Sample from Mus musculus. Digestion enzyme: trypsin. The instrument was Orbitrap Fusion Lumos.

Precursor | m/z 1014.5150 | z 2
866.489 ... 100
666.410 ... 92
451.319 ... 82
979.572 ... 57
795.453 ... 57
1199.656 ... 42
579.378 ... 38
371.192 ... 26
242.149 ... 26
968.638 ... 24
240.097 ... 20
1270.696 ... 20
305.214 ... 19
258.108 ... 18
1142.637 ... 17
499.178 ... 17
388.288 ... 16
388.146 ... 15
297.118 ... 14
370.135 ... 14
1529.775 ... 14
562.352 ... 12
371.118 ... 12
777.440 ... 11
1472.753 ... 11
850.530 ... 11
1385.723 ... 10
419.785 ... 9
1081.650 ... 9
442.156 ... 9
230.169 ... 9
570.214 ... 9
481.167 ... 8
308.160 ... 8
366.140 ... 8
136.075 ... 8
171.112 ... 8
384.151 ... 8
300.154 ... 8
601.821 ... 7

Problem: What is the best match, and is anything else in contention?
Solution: AGLEQGSDAGYLAESQK[TMTpro]
Certainty: firm
Not ruled out: nothing close

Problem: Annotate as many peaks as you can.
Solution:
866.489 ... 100 y5
666.410 ... 92 y3
451.319 ... 82 y1
979.572 ... 57 y6
795.453 ... 57 y4
1199.656 ... 42 y8
579.378 ... 38 y2
371.192 ... 26 b4
242.149 ... 26 b3
968.638 ... 24 unknown
240.097 ... 20 EQ-H2O internal
1270.696 ... 20 y9
305.214 ... 19 whole tag
258.108 ... 18 EQ internal
1142.637 ... 17 y7
499.178 ... 17 unknown
388.288 ... 16 unknown
388.146 ... 15 QGSD internal
297.118 ... 14 unknown
370.135 ... 14 unknown
1529.775 ... 14 y12
562.352 ... 12 y2-NH3
371.118 ... 12 unknown
777.440 ... 11 y4-H2O
1472.753 ... 11 y11
850.530 ... 11 unknown
1385.723 ... 10 y10
419.785 ... 9 unknown
1081.650 ... 9 unknown
442.156 ... 9 unknown
230.169 ... 9 unknown
570.214 ... 9 unknown
481.167 ... 8 unknown
308.160 ... 8 unknown
366.140 ... 8 unknown
136.075 ... 8 Imm-Y
171.112 ... 8 GL internal
384.151 ... 8 unknown
300.154 ... 8 GLE internal
601.821 ... 7 unknown